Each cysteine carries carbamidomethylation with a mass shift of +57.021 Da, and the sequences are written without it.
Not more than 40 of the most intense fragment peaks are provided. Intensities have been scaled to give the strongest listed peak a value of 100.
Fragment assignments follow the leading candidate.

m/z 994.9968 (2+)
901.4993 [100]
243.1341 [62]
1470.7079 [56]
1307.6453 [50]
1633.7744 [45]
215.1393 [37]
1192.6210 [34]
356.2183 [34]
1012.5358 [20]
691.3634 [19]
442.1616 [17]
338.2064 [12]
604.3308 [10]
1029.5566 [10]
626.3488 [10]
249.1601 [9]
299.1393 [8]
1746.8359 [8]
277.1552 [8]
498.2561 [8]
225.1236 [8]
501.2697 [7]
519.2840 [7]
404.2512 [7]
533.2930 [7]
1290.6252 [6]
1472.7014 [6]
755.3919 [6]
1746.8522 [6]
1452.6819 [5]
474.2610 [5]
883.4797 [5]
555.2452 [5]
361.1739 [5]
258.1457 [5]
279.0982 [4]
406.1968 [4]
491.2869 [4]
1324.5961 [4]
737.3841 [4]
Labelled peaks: y3 +KEK = 404.2512; y4 +E = 533.2930; y5 +A = 604.3308; y6 +S = 691.3634; y8 +PL = 901.4993; y9 +Q = 1029.5566; y10 +Y = 1192.6210; y11 +D = 1307.6453; y12 +Y = 1470.7079; y13 +Y = 1633.7744; y14 +L = 1746.8522; b2 +EL = 243.1341; b3 +L = 356.2183; b4 +Y = 519.2840; y2-H2O = 258.1457; y9-NH3 = 1012.5358; y11-NH3 = 1290.6252; b2-H2O = 225.1236; b3-H2O = 338.2064; b4-H2O = 501.2697; a2 = 215.1393; a4 = 491.2869; internal-LY-CO = 249.1601; internal-LY = 277.1552; internal-YD = 279.0982; internal-YYD = 442.1616; internal-PLSAE = 498.2561; internal-LYYD = 555.2452; internal-PLSAEK = 626.3488
Likeliest peptide: ELLYYDYQPLSAEKEK
Est. probability: 99%
Next best: -
Modifications: none; Bonds covered: 11 of 15; Residues the ladder does not order: E1-L2, P9-L10, K14-K16

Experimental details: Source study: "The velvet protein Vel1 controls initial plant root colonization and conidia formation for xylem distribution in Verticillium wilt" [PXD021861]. This one is from Verticillium dahliae JR2. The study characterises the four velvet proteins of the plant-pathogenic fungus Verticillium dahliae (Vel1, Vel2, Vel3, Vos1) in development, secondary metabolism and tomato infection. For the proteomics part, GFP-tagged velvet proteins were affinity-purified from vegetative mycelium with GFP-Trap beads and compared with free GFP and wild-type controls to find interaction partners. The sample: strain: JR2; material: mycelium; medium: potato dextrose medium; time: 72 h growth; extract: GFP-Trap affinity pull-down. Enzymatic digestion was performed using trypsin. Note that the instrument was Q Exactive HF. The peak lists were processed by MaxQuant, which moves fragments of known charge to their 1+ m/z.